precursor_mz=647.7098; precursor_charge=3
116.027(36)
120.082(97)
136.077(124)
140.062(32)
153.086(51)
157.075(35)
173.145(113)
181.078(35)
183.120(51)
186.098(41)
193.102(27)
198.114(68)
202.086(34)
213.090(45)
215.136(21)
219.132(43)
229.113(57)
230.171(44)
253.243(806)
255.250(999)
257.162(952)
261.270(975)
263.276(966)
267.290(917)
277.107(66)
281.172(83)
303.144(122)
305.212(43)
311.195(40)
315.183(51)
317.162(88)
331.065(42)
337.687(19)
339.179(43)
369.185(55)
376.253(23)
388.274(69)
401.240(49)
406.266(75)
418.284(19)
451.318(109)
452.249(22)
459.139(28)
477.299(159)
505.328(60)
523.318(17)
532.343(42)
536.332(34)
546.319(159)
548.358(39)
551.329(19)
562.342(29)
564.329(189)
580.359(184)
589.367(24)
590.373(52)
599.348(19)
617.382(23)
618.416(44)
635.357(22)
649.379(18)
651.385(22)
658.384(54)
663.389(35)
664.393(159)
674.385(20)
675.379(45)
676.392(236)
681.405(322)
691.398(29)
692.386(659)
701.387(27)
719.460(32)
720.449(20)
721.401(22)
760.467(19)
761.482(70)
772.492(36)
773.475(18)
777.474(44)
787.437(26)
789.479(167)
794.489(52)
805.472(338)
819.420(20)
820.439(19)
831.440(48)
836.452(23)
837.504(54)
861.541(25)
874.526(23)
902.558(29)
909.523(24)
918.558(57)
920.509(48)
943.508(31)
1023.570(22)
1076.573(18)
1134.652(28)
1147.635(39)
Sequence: [TMTpro]-TASQLLNDLTEK[TMTpro]
Certainty: high
PTMs: a TMTpro tag on the N-terminus and a TMTpro tag on K12
Formula: C72[13C]14H147N17[15N]4O28
Monoisotopic mass: 1940.1076 Da
Precursor mass error: +0.0 ppm
Matched intensity: 24%
Backbone bonds with an ion: 11 of 11
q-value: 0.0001
Measured neutral mass: 1940.108 Da
Labelled peaks:
m/z 305.212: whole tag
m/z 406.266: b1
m/z 451.318: y1
m/z 477.299: b2
m/z 536.332: a3
m/z 546.319: b3-H2O
m/z 562.342: y2-H2O
m/z 564.329: b3
m/z 580.359: y2
m/z 663.389: y3-H2O
m/z 664.393: y3-NH3
m/z 674.385: b4-H2O
m/z 681.405: y3
m/z 692.386: b4
m/z 777.474: y4-NH3
m/z 794.489: y4
m/z 805.472: b5
m/z 909.523: y5
m/z 918.558: b6
m/z 1023.570: y6
m/z 1147.635: b8

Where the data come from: Sample origin: Cricetulus griseus. Sample conditions: run type: fraction series; strain: CHO-K1 GS; material: cells; extract: tryptic peptides, high pH reversed-phase fraction; fraction: fraction 3. Proteins were subjected to digestion with trypsin. For these measurements the instrument was timsTOF Pro.